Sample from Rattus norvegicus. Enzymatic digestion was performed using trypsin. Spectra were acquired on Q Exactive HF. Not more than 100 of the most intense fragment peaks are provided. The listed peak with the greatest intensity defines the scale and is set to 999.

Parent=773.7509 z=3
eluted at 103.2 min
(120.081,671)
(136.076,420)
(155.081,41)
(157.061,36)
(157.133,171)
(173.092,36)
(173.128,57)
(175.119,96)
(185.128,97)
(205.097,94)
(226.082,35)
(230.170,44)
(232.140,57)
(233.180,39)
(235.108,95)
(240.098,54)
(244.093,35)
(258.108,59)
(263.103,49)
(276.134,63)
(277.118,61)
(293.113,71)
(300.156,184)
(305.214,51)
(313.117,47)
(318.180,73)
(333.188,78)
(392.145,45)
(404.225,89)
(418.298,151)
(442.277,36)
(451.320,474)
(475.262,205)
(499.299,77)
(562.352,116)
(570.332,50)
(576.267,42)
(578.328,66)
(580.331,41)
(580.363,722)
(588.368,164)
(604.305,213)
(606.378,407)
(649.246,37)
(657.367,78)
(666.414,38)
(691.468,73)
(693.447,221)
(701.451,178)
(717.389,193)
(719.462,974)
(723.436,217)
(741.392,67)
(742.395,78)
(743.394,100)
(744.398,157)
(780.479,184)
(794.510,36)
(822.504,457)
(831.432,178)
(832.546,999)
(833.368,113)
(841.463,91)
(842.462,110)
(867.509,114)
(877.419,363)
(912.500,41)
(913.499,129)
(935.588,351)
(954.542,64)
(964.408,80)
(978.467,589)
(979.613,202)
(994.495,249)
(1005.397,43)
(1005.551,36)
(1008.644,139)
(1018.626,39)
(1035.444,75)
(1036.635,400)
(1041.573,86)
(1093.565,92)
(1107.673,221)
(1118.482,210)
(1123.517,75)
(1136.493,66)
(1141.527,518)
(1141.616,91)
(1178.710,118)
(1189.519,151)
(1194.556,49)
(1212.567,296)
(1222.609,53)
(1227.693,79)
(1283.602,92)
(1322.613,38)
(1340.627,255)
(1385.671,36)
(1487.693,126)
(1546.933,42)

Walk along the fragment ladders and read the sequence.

The precursor's neutral mass is 2318.231 Da, given m/z 773.7509 and charge 3+.

y series, reading in from the C-terminus, initial value water plus a proton (19.018):
y1 175.119: +156.101 = R
y2 232.140: +57.021 = G
y3 333.188: +101.048 = T
y4 404.225: +71.037 = A
y5 475.262: +71.037 = A
y6 604.305: +129.043 = E
y7 717.389: +113.084 = L/I
y8 877.419: +160.030 = C(+57.02)
y9 978.467: +101.048 = T
y10 1141.527: +163.060 = Y
y11 1212.567: +71.040 = A
y12 1283.602: +71.035 = A
y13 1340.627: +57.025 = G
y14 1487.693: +147.066 = F
Final y -> MH+: 831.55 = unidentified residues

b series read N-terminus first; origin at a proton (1.007):
b1 418.298: +417.291 = L/I with the terminal +304.21
b3 606.378: +188.080 = a gap that may be G + M, or S + T (this step gives no order)
b4 719.462: +113.084 = L/I
b5 832.546: +113.084 = L/I
b6 979.613: +147.067 = F
b7 1036.635: +57.022 = G
b8 1107.673: +71.038 = A
b9 1178.710: +71.037 = A

Reading, N- to C-terminus: (+304.21)-L<gap 188.080>LLFGAAYTC(+57.02)LEAATGR (unresolved stretches are given as masses). L is written for L/I.

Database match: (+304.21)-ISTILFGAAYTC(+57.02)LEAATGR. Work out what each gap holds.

188.080 Da is ST, whose residues add up to 188.080.
Total: 2318.227 Da calculated, 2318.231 Da from the precursor.

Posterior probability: 99%
Annotated peaks:
832.546  b5
719.462  b4
120.081  F immonium
978.467  y9
1141.527  y10
136.076  Y immonium
606.378  b3
1036.635  b7
877.419  y8
1212.567  y11
1340.627  y13
1107.673  b8
604.305  y6
475.262  y5
979.613  b6
717.389  y7
701.451  b4-H2O
588.368  b3-H2O
418.298  b1
1008.644  a7
1487.693  y14
1178.710  b9
175.119  y1
235.108  int. AY
205.097  int. FG
1283.602  y12
404.225  y4
333.188  y3
1123.517  y10-H2O
318.180  int. LFG
691.468  a4
276.134  int. FGA
232.140  y2
305.214  cleaved tag
1194.556  y11-H2O
155.081  int. AT-H2O
1018.626  b7-H2O
1322.613  y13-H2O
173.092  int. AT